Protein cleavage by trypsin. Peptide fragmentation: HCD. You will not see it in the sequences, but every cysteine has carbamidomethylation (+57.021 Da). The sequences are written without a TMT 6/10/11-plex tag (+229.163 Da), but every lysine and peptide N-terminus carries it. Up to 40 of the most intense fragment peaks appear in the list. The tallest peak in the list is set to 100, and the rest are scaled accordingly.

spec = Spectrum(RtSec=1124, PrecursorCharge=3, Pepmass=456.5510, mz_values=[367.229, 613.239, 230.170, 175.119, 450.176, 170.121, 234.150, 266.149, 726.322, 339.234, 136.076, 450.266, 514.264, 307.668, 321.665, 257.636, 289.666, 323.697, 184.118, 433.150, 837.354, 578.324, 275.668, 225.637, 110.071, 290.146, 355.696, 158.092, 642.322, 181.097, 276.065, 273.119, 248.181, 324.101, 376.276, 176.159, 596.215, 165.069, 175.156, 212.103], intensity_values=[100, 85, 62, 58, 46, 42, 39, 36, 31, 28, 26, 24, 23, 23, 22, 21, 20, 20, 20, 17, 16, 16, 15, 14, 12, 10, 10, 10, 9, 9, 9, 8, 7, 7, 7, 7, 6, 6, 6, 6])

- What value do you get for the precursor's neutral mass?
  1366.631 Da, obtained as 3 × (m/z − 1.00728).

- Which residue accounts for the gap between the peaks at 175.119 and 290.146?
  Observed 115.027, residue mass 115.027, matched to aspartate (D).

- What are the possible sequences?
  {"HM(+15.99)QLYCDR": "99%"}

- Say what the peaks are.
  110.07: imm H, 136.08: imm Y, 158.09: y1-NH3, 175.12: y1, 184.12: b1++, 230.17: intact tag, 257.64: b2++, 273.12: y2-NH3, 276.07: internal CD, 290.15: y2, 321.67: b3++, 324.10: internal YC, 339.23: a1, 367.23: b1, 433.15: y3-NH3, 450.18: y3, 450.27: b2-CH4SO, 514.26: b2, 578.32: b3-CH4SO, 596.22: y4-NH3, 613.24: y4, 642.32: b3, 726.32: y5, 837.35: y6-NH3